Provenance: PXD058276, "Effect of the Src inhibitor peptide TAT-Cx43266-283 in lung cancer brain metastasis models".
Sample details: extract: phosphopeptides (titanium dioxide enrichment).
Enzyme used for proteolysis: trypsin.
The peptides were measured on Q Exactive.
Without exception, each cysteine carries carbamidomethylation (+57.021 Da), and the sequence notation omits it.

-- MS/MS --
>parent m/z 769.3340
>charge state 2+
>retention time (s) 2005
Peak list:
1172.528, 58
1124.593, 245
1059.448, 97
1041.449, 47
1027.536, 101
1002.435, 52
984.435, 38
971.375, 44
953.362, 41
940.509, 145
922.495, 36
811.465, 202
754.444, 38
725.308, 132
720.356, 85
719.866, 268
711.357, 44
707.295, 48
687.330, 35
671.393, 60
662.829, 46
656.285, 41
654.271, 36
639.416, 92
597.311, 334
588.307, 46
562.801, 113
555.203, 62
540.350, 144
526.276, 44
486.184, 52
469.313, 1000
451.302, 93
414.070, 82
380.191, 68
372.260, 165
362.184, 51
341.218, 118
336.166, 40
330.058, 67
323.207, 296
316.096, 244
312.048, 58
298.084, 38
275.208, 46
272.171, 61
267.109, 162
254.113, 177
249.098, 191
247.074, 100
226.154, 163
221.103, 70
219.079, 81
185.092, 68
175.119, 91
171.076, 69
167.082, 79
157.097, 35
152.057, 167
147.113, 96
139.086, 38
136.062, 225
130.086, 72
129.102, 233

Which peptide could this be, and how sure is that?
1. DMS(ph)PSEGDVAPPKK	99%

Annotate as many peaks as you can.
469.31: y4, 597.31: y12-H3PO4++, 323.21: internal PPK, 1124.59: y11, 316.10: b3-H3PO4, 129.10: y1-H2O, 811.47: y8, 372.26: y3, 226.15: internal PK, 940.51: y9, 540.35: y5, 562.80: y11++, 1027.54: y10, 247.07: b2, 147.11: y1, 451.30: y4-H2O, 639.42: y6, 414.07: b3, 219.08: a2, 167.08: internal PS-H2O, 130.09: y1-NH3, 185.09: internal PS, 486.18: internal PSEGD, 662.83: y13-H3PO4++, 275.21: y2, 971.38: b10-H3PO4, 754.44: y7, 922.50: y9-H2O, 157.10: internal PS-CO

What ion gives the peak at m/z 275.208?
The identity of the m/z 275.208 peak is y2: the last 2 residues (KK), charge 1+.

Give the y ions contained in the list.
y1, y2, y3, y4, y5, y6, y7, y8, y9, y10 and y11.